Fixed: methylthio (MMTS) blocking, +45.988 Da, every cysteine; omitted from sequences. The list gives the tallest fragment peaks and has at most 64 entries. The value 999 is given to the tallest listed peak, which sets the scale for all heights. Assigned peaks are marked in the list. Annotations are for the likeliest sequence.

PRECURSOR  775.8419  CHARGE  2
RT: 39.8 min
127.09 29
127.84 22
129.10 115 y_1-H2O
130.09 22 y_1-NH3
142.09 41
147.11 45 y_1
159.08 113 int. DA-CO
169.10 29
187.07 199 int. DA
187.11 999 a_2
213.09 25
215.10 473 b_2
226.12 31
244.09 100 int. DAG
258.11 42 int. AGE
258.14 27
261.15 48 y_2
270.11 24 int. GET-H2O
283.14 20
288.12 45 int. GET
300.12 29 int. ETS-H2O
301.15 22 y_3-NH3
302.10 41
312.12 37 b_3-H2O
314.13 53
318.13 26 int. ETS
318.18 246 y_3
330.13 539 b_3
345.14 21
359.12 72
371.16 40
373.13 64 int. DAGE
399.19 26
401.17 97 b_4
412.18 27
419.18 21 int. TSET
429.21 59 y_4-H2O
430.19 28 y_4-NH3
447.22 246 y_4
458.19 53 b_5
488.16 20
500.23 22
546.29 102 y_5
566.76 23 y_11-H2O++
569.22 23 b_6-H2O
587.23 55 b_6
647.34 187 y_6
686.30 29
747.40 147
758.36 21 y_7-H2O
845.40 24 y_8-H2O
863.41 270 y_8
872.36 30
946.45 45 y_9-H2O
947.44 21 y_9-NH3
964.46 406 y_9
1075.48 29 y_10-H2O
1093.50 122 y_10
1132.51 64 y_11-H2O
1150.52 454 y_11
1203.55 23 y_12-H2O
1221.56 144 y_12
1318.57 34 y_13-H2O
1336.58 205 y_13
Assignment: DVDAGETSETVEGNK
Est. probability: 99%
Competing matches: n/a
Mods: none | Elemental formula: C61H99N17O30 | Calculated monoisotopic mass: 1549.6744 Da | Precursor mass error: -3.3 ppm | Backbone bonds with an ion: 12 of 14 | Source protein: DEK-C domain-containing protein (AXG93_2958s1190, A0A176VFR9) | Taxon: Marchantia polymorpha | Residues the ladder does not order: D1-V2, S8-E9

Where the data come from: The sample under study is from Marchantia polymorpha. The proteins had been digested by trypsin. Spectra from Orbitrap Exploris 480, fragmentation method HCD.